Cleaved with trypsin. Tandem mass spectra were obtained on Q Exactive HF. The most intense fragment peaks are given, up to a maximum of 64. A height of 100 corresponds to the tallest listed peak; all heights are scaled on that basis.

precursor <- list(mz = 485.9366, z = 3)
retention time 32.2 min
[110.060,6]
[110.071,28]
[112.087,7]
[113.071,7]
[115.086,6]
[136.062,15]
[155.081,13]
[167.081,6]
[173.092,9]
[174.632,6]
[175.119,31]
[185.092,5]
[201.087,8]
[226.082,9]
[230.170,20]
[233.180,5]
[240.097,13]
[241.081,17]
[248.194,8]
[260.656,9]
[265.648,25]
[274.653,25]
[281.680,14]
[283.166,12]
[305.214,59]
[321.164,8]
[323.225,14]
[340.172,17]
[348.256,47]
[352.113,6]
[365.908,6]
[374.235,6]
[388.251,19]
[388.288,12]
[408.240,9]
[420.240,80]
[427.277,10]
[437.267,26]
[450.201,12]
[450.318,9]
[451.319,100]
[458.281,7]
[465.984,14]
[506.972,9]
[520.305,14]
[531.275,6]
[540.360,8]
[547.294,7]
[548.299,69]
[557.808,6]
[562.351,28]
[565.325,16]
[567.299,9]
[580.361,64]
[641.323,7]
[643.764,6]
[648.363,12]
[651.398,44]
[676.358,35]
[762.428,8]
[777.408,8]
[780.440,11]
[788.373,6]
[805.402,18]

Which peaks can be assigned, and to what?
173.092: int. EA-CO, 201.087: int. EA, 281.680: y2-H2O^2+, 305.214: whole tag, 420.240: b1, 451.319: y1, 520.305: a2, 531.275: b2-NH3, 548.299: b2, 562.351: y2-H2O, 580.361: y2, 648.363: a3, 651.398: y3, 676.358: b3, 762.428: y4-H2O, 777.408: a4, 780.440: y4, 788.373: b4-NH3, 805.402: b4

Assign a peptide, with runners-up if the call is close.
(+304.21)-DQQEAEK(+304.21)
Posterior probability: 0.99

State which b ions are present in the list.
b1, b2, b3 and b4.

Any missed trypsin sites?
Missed cleavages: none.